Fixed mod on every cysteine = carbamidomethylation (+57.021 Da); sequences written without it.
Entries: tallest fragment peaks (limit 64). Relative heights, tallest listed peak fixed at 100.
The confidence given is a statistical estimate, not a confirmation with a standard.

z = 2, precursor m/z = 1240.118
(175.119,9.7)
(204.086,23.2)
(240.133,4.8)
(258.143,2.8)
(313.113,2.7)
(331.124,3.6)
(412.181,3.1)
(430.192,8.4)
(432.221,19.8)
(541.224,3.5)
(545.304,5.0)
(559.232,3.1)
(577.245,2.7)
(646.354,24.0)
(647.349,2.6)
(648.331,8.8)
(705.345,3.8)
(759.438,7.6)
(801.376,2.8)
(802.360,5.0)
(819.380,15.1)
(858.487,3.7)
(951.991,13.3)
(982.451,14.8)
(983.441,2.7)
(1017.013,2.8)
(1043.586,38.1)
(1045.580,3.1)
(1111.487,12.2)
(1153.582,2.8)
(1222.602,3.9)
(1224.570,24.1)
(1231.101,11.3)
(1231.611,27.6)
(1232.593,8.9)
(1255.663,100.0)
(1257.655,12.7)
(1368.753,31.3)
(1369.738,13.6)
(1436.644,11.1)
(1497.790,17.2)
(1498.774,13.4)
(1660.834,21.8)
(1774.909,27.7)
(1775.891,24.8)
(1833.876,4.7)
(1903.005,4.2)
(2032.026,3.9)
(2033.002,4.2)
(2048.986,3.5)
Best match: SSSSVEKNYELPDGQVITIGAER (99%)
Chemical formula: C105H171N29O40
Calculated monoisotopic mass: 2478.2238 Da
Explained intensity: 77%
Bond coverage: 13 of 22
Neutral mass: 2478.221 Da
What each peak is: y1 175.119 | int EK-18 240.133 | int EK 258.143 | b4-18 331.124 | b5-18 430.192 | y4 432.221 | y5 545.304 | b6-18 559.232 | b6 577.245 | y6 646.354 | b7 705.345 | y7 759.438 | b8-18 801.376 | b8-17 802.360 | b8 819.380 | y17^2 951.991 | b9 982.451 | y10 1043.586 | b10 1111.487 | b11 1224.570 | p-18^2 1231.101 | p-17^2 1231.611 | y12 1255.663 | y13 1368.753 | b13 1436.644 | y14 1497.790 | y15 1660.834 | y16 1774.909 | b17 1833.876 | y17 1903.005 | y18 2032.026

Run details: Digestion protease: trypsin. Note that the instrument was Q Exactive HF.